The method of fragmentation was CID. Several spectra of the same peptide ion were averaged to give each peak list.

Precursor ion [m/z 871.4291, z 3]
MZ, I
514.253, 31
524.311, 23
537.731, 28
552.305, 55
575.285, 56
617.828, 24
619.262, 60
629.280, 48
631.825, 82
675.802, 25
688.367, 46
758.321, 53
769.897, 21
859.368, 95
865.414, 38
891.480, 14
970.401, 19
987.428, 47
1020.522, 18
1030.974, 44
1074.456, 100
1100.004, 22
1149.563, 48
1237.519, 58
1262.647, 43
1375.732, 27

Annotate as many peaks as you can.
- 514.253: y4
- 629.280: y5 +N[+0.9840]
- 758.321: y6 +E
- 859.368: y7 +T
- 987.428: y8 +Q
- 1074.456: y9 +S
- 537.731: y9^2
- 1237.519: y10 +Y
- 619.262: y10^2
- 675.802: y11^2 +L
- 1030.974: y17^2
- 552.305: b5
- 891.480: b8 +PEI
- 1020.522: b9 +E
- 1149.563: b10 +E
- 575.285: b10^2
- 1262.647: b11 +L
- 631.825: b11^2
- 1375.732: b12 +L
- 688.367: b12^2
- 769.897: b13^2 +Y
- 970.401: y8-NH3
- 524.311: a5
- 865.414: precursor-H2O^3

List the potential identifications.
LTSLHPEIEELLYSQTEN[+0.9840]TEHK, 99%